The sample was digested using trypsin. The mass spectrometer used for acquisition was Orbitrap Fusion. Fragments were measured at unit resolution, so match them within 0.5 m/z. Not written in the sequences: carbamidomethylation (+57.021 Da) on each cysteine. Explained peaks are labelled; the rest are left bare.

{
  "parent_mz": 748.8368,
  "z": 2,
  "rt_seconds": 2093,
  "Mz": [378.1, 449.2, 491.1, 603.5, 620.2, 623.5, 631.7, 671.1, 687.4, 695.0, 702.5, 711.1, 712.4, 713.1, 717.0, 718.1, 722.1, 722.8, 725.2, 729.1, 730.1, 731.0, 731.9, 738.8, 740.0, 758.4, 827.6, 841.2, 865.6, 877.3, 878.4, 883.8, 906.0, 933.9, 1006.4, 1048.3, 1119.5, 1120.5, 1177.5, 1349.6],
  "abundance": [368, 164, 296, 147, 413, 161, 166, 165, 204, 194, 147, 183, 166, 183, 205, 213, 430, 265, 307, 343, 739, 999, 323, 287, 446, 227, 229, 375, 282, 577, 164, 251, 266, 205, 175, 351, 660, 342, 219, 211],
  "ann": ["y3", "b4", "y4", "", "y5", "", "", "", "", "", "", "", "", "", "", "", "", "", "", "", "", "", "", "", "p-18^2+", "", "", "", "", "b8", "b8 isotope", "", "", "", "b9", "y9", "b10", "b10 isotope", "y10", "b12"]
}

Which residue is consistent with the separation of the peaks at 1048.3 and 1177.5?
The separation is 129.2, consistent with glutamate (E) at residue mass 129.0.

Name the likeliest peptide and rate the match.
GYVEEGLEEITEE, probability 99%

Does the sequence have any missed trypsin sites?
No site was missed.

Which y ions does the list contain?
y3, y4, y5, y9 and y10.

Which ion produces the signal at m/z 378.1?
It is y3 at m/z 378.1: the last 3 residues (TEE), charge 1+.

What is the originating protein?
histidine kinase (B2M23_11920, A0AAC9QV17), residues 170 to 182 (shared; other genes: 1).